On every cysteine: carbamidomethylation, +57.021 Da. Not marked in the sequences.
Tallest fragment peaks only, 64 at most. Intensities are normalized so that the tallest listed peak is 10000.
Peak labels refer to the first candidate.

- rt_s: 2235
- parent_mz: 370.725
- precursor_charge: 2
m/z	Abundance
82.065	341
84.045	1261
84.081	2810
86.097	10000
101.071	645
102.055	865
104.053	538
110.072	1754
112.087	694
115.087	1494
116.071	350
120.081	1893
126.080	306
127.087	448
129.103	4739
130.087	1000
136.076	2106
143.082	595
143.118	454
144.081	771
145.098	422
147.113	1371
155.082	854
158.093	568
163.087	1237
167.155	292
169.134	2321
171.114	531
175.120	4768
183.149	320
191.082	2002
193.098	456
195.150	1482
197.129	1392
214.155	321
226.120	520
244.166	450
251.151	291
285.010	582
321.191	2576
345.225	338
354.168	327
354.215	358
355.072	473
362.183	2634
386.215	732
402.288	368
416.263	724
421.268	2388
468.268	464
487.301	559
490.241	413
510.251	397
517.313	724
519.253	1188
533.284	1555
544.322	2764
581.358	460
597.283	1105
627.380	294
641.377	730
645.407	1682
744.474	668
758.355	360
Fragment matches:
* 86.097 = imm(L/I)
* 112.087 = imm(R-17)
* 158.093 = y1-17
* 169.134 = a2
* 175.120 = y1
* 197.129 = b2
* 226.120 = internal PGA
* 321.191 = y7^2+
* 345.225 = y3
* 416.263 = y4
* 487.301 = y5
* 544.322 = y6
* 641.377 = y7
Candidates:
1) VPGAALGR, probability 0.99
PTMs: none
Molecular formula: C32H57N11O9
Calculated monoisotopic mass: 739.4341 Da
Explained intensity: 36%
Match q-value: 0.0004

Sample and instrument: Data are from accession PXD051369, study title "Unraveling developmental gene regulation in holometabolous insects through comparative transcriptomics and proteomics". Sampled organism(s): Bombyx mori. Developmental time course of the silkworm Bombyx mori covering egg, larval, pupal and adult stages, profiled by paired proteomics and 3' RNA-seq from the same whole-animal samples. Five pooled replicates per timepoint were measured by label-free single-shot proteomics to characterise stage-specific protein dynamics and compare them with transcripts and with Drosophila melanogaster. Experimental condition: material: whole animal; time: pupa, day 3 post-pupation; stage: pupa. Protease for the digest: trypsin. Tandem mass spectra were obtained on Orbitrap Exploris 480 by means of HCD fragmentation.